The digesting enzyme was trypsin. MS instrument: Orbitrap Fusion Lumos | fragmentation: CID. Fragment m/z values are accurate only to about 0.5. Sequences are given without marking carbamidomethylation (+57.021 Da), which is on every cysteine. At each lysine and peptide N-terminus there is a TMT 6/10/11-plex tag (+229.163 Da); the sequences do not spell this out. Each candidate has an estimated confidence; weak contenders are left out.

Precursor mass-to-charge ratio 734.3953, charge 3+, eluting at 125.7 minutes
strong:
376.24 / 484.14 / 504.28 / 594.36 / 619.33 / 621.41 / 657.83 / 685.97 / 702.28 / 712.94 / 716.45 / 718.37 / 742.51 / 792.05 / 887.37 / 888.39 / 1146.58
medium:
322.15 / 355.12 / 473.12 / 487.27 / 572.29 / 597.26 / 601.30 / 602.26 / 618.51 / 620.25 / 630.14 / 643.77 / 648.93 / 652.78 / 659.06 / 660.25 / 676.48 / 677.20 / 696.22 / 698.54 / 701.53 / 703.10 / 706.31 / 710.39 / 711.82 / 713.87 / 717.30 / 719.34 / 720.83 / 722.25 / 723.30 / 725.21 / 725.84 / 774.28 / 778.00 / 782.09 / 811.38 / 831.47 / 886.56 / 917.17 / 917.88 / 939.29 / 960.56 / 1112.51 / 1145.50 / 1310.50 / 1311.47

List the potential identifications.
SPSASDLPQEELVDQK (prob. 99%)

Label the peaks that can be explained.
y1 (376.24), y2-NH3 (487.27), y2 (504.28), b4 (572.29), y3-H2O (601.30), y3-NH3 (602.26), y3 (619.33), y3 M+1 (620.25), b10++ (621.41), y9-H2O++ (648.93), y9++ (657.83), b11++ (685.97), y4 (718.37), y4 M+1 (719.34), b12++ (742.51), b6 (774.28), b13++ (792.05), y5 (831.47), b7 (887.37), b7 M+1 (888.39), y6 (960.56), b9 (1112.51)